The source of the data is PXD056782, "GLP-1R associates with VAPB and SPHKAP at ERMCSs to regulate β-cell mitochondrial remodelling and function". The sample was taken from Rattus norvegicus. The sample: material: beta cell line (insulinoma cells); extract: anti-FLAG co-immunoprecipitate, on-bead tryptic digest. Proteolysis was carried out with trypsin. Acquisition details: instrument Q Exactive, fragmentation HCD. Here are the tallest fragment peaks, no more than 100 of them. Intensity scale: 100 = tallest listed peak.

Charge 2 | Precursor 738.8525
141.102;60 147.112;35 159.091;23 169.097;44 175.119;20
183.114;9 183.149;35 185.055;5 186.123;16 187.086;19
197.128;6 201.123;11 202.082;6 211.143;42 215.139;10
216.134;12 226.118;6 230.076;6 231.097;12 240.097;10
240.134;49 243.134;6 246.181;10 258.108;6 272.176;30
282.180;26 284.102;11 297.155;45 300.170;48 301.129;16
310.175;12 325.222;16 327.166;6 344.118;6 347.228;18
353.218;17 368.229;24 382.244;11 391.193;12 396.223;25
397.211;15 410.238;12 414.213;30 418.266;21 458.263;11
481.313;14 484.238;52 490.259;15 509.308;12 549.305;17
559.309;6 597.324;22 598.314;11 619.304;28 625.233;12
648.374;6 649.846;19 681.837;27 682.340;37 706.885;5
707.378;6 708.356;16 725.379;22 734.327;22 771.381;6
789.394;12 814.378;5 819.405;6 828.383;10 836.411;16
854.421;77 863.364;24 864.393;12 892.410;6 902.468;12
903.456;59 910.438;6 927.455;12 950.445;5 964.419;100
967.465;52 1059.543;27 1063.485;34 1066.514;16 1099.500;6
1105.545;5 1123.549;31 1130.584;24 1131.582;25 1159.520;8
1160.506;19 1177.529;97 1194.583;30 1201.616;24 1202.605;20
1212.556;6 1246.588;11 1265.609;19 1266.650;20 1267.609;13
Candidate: LWNVTEDEVSER (confidence 0.99)
PTMs: none; Molecular formula: C63H97N17O24; Precursor mass error: +0.8 ppm; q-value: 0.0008; Protein: Protein odr-4 homolog (Odr4, A0A8I6AVP7); Location: 124-135; Taxon: Rattus norvegicus; Residues whose order the peaks leave open: L1-W2, S10-E11
What each peak is:
m/z 964.419: y8+
m/z 1177.529: y10+
m/z 300.170: b2+
m/z 1063.485: y9+
m/z 414.213: b3+
m/z 272.176: a2+
m/z 619.304: y5+
m/z 863.364: y7+
m/z 159.091: imm W
m/z 734.327: y6+
m/z 175.119: y1+
m/z 1160.506: y10-NH3+
m/z 490.259: y4+
m/z 391.193: y3+
m/z 1159.520: y10-H2O+